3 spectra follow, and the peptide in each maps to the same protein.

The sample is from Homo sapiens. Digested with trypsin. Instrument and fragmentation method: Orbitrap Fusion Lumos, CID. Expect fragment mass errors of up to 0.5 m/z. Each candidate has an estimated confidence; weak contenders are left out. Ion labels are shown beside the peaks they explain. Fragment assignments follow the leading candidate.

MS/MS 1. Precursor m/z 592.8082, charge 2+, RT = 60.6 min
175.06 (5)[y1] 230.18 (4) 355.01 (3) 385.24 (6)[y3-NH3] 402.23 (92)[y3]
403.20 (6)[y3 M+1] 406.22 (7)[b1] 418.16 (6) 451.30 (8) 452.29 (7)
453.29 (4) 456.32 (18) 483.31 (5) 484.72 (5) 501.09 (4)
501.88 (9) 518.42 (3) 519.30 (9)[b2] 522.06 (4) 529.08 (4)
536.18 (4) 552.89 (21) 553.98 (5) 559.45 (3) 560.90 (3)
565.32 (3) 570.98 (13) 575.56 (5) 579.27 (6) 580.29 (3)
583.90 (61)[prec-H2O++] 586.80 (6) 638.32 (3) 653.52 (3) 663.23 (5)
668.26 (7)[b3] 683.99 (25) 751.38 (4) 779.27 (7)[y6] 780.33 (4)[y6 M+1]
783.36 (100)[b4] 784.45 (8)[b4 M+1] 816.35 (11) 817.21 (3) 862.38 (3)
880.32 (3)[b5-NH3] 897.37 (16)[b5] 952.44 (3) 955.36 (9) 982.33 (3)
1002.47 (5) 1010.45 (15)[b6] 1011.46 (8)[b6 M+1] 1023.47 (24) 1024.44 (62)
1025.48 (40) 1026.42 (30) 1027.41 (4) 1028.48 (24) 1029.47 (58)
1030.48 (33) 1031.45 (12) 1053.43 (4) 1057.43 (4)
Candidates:
  [+304.2071]-TLC[+45.9877]DNLR (confidence 0.98)

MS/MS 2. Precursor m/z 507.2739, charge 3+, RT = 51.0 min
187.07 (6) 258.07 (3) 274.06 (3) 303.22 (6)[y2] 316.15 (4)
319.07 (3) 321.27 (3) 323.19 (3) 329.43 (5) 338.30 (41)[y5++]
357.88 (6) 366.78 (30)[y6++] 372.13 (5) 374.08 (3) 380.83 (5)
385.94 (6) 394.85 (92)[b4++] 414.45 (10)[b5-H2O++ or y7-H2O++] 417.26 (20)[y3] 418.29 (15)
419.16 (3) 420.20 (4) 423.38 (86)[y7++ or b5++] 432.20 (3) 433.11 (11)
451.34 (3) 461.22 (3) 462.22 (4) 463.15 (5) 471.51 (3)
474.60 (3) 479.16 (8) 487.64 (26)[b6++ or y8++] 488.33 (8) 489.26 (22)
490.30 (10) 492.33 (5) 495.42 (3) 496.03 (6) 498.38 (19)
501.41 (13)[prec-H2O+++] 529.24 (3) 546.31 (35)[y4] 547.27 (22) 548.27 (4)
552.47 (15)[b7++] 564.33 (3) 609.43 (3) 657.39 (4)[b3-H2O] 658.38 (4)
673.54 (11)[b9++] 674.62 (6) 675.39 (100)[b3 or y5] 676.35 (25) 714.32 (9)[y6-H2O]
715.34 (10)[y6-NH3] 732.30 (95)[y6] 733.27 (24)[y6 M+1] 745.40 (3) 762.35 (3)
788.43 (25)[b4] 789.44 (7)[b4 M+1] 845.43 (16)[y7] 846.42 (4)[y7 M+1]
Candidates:
  [+304.2071]-LEQLGEENQR (confidence 0.99)

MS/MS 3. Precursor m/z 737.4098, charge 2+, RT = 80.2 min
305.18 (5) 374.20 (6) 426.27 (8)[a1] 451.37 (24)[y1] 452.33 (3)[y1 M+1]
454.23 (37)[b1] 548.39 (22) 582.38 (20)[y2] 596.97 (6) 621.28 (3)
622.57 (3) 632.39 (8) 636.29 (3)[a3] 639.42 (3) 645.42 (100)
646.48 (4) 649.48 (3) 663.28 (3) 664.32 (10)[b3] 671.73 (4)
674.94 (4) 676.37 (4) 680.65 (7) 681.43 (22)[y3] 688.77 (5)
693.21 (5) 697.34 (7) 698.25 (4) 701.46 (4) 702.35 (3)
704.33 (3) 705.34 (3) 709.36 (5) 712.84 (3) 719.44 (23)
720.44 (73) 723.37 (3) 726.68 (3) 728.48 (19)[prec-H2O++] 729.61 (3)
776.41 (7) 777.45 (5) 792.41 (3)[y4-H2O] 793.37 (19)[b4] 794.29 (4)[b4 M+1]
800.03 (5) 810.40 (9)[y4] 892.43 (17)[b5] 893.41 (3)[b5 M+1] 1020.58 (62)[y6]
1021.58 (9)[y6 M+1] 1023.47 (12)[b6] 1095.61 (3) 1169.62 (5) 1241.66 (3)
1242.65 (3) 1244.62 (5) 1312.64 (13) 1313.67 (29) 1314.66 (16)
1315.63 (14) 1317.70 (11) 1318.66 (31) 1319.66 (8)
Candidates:
  [+304.2071]-C[+45.9877]PLEVMK[+304.2071] (confidence 0.98)

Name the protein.
Disks large homolog 5 (DLG5, Q8TDM6).